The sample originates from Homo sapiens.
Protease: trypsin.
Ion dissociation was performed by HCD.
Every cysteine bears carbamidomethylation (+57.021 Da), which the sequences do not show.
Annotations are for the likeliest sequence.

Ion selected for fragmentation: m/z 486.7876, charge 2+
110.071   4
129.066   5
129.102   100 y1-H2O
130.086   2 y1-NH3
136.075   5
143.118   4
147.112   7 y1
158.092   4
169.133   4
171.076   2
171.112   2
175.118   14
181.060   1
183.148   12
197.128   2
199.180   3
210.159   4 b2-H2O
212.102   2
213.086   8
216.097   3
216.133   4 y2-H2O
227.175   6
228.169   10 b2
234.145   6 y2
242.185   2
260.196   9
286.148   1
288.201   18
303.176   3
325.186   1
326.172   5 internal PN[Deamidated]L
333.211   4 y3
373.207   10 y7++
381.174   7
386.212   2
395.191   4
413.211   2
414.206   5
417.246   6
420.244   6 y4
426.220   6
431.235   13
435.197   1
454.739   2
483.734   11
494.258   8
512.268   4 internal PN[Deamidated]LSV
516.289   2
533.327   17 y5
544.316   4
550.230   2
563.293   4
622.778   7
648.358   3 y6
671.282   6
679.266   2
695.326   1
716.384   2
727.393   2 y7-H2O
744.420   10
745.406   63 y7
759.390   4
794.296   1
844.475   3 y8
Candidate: KVPN[Deamidated]LSVSK (prob. 0.99)
Chemical formula: C43H77N11O14
Explained intensity: 53%
Bonds covered: 8 of 8
Source protein: Histone H1t (H1-6, P22492)
Location: 38-46